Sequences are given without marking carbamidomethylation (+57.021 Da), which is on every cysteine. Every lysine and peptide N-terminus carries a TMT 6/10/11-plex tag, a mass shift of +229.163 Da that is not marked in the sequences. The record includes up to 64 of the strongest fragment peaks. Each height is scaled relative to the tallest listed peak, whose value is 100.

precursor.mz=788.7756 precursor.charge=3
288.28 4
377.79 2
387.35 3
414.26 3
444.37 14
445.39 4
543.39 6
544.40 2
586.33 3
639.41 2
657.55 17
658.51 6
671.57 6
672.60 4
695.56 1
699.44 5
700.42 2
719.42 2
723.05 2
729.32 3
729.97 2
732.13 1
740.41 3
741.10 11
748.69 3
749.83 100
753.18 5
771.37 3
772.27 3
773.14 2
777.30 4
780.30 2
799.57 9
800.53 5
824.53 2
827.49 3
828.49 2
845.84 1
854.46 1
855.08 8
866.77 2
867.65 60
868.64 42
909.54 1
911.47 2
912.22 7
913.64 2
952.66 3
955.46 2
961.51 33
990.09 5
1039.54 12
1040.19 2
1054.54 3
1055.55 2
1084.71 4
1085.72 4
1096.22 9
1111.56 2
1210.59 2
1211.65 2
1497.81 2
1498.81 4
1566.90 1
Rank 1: QLSVPIPGGSN[Deamidated]GDIQQVGVIR
Estimated confidence: likely, 75%
Lower-ranked matches: QLSVPIPGGSNGDIQ[Deamidated]QVGVIR (long shot, 10%)
These differ only in where the modification sits.
Measured neutral mass: 2363.305 Da
Marked peaks, assuming the first: 288.28 y2 | 387.35 y3 | 444.37 y4 | 671.57 y6 | 799.57 y7 | 1084.71 y10 | 1497.81 y15 | 749.83 y15++ | 657.55 b4 | 867.65 b6 | 961.51 b17++ | 1039.54 b19++ | 445.39 y4 iso1 | 658.51 b4 iso1 | 800.53 y7 iso1 | 868.64 b6 iso1

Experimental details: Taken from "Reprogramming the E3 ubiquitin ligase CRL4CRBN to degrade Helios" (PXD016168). Organism: Homo sapiens. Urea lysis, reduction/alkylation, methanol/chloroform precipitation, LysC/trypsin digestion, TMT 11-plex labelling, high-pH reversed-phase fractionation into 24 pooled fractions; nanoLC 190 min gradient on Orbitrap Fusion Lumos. Conditions of this sample: run type: fraction series; strain: Jurkat; material: cells; health: T-cell acute lymphoblastic leukemia cell line; time: 4 hours; tmt channels: vehicle (DMSO) x3, ALV1 1 µM, ALV2 1 µM; fraction: 15. Digest: trypsin. Instrument and fragmentation method: Orbitrap Fusion Lumos, CID. Low-resolution MS/MS; allow 0.5 m/z on fragment masses.